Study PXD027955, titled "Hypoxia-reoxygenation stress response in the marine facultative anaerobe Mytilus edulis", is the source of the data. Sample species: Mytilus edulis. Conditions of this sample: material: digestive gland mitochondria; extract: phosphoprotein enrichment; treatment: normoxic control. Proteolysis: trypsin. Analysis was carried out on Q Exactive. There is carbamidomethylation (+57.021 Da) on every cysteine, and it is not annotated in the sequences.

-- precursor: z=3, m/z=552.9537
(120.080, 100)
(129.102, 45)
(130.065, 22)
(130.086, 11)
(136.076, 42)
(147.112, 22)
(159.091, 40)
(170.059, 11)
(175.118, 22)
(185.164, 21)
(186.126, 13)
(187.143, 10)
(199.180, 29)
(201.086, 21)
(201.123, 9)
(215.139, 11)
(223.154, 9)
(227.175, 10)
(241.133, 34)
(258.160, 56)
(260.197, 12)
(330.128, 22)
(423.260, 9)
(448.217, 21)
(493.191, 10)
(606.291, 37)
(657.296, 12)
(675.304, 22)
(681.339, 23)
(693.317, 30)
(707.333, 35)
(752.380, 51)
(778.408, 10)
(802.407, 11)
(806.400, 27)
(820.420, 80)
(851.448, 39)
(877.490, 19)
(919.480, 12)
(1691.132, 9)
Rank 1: KNDFSTLVAEEYLK
How sure: 0.99
Precursor mass error: -0.8 ppm
Matched intensity: 46%
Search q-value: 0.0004
Organism: Mytilus edulis
Neutral mass: 1655.839 Da
Order taken from the database: K1-T6
Fragment annotation:
- imm F, 120.08
- y1-H2O, 129.10
- y1-NH3, 130.09
- imm Y, 136.08
- y1, 147.11
- y2, 260.20
- internal AEE, 330.13
- y3, 423.26
- internal AEEY, 493.19
- b6-H2O, 675.30
- y5, 681.34
- b6, 693.32
- y6, 752.38
- a7, 778.41
- b7, 806.40
- y7, 851.45